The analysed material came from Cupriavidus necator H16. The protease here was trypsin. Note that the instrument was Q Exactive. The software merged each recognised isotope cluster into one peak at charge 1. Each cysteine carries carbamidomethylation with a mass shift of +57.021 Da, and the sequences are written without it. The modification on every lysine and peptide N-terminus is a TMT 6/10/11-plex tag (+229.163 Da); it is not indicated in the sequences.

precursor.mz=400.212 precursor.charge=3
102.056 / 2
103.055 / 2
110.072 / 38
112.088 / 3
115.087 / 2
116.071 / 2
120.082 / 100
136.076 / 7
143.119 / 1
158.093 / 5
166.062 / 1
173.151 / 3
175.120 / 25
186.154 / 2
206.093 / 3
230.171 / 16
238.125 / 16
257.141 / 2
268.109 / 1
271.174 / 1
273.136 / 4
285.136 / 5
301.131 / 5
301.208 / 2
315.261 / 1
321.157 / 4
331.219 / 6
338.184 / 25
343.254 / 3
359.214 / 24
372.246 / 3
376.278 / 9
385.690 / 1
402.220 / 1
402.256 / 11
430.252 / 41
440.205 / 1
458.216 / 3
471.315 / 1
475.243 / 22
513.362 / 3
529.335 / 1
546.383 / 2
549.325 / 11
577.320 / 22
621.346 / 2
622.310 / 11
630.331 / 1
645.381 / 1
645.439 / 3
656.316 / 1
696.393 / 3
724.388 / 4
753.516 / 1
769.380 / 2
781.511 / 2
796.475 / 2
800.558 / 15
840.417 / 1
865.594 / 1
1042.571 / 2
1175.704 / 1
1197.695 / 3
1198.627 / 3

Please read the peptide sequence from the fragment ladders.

The precursor at m/z 400.212, charge 3+, has a neutral mass of 1197.614 Da.

The y series is read from the C-terminus and starts from water plus a proton (19.018):
y1 175.120: +156.102 = R
y2 338.184: +163.064 = Y
y3 475.243: +137.059 = H
y4 622.310: +147.067 = F
y5 769.380: +147.070 = F
y6 840.417: +71.037 = A
Spacing between the final y ion and MH+: 358.20 = E with the terminal +229.16

The b ions, taken from the N-terminus, build up from a proton (1.007):
b1 359.214: +358.207 = E with the terminal +229.16
b2 430.252: +71.038 = A
b3 577.320: +147.068 = F
b4 724.388: +147.068 = F
Between the last b ion and the whole peptide (MH+ - H2O): 456.22 = an unresolved gap

The match is EAFFHYR (calculated mass 1197.613 Da).

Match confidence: near certain
Fragment matches:
- 102.06: imm(E)
- 110.07: imm(H)
- 112.09: imm(R-NH3)
- 120.08: imm(F)
- 136.08: imm(Y)
- 158.09: y1-NH3
- 175.12: y1
- 230.17: cleaved tag
- 238.13: y3 2+
- 257.14: int. FH-CO
- 273.14: int. HY-CO
- 285.14: int. FH
- 301.13: int. HY
- 321.16: y2-NH3
- 331.22: a1
- 338.18: y2
- 359.21: b1
- 402.26: a2
- 430.25: b2
- 458.22: y3-NH3
- 475.24: y3
- 549.33: a3
- 577.32: b3
- 622.31: y4
- 696.39: a4
- 724.39: b4
- 769.38: y5
- 840.42: y6
- 1198.63: precursor